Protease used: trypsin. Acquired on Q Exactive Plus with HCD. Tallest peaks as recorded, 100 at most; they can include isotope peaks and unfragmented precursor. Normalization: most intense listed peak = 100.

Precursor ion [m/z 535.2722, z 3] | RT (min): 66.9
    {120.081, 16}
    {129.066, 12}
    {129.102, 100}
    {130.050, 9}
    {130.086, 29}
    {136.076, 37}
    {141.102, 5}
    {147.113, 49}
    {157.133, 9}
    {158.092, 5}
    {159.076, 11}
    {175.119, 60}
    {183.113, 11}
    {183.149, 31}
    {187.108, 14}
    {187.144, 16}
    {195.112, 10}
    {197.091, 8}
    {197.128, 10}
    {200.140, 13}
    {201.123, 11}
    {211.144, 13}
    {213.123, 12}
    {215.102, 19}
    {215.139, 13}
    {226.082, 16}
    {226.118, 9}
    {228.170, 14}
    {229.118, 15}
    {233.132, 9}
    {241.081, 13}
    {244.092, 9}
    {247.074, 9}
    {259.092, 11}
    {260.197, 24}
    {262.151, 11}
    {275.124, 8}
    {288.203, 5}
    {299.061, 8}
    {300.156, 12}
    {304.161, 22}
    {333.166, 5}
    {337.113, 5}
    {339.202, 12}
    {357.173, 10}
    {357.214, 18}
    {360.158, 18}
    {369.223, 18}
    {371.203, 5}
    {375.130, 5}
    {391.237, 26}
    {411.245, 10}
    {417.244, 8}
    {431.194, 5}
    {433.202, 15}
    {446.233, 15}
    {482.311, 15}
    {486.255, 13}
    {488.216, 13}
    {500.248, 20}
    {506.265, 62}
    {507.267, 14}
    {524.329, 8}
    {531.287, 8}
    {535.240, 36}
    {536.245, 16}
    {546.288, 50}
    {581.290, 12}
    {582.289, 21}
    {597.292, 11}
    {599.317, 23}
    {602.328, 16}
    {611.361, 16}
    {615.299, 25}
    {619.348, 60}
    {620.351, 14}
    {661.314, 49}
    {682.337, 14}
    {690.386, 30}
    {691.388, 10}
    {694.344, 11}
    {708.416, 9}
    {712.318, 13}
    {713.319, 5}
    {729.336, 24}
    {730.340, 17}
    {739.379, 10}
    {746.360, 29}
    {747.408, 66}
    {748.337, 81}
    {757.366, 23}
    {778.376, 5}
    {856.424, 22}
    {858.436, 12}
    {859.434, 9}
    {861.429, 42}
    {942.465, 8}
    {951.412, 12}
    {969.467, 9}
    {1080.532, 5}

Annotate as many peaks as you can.
  147.113 y1 +K
  260.197 y2 +I
  391.237 y3 +M
  506.265 y4 +D
  619.348 y5 +I
  690.386 y6 +A
  747.408 y7 +G
  228.170 b2 +KV
  357.214 b3 +E
  486.255 b4 +E
  615.299 b5 +E
  729.336 b6 +N
  129.102 y1-H2O
  130.086 y1-NH3
  602.328 y5-NH3
  858.436 y8-NH3
  211.144 b2-NH3
  339.202 b3-H2O
  597.292 b5-H2O
  712.318 b6-NH3
  1080.532 b10-H2O
  300.156 int AID
  360.158 int IDM
  431.194 int AIDM
  507.267 y4 13C
  620.351 y5 13C
  691.388 y6 13C
  713.319 b6-NH3 13C
  730.340 b6 13C
  859.434 y8-NH3 13C

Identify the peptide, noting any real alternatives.
  KVEEENQGAIDMIK 0.99

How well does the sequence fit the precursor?
Against the calculated m/z of 535.2714, the error is +1.5 ppm.

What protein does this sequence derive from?
Cytospin-B (Specc1, Q5SXY1), residues 496 to 509.

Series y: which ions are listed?
y1, y2, y3, y4, y5, y6 and y7.

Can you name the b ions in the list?
b2, b3, b4, b5 and b6.